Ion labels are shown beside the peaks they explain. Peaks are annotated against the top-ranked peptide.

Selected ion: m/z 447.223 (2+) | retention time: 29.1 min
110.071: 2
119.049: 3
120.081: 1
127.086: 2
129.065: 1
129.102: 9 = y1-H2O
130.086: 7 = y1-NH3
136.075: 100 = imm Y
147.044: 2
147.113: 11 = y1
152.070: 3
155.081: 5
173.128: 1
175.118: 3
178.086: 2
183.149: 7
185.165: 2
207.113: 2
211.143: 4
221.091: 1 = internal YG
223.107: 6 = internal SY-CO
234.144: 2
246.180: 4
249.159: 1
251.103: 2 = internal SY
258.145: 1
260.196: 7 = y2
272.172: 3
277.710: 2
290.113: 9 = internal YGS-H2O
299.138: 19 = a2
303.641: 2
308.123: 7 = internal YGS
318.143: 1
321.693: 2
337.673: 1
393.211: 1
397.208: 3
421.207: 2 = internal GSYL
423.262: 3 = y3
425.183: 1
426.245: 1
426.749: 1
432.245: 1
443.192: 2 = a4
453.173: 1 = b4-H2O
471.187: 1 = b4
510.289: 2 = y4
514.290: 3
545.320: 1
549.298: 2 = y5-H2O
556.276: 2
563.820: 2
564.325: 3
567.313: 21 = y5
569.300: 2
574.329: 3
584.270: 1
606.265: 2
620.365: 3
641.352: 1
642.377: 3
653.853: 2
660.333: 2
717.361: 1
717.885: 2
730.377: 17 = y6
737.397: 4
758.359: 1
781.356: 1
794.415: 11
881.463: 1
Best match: YYGSYLK
Reliability: very high, 99%
Mods: none
Formula: C44H60N8O12
Calculated monoisotopic mass: 892.4331 Da
Intensity explained: 65%
Measured neutral mass: 892.431 Da
Order not shown by the fragments: none

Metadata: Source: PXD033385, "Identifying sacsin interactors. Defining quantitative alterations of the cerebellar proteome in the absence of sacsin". The study covers Homo sapiens and Mus musculus. Recorded for this sample: strain: C57BL/6; material: cerebellum; genotype: wild type; extract: whole tissue lysate (8 M urea); method: Orbitrap Exploris 480. The proteins underwent trypsin digestion. The fragmentation method was HCD.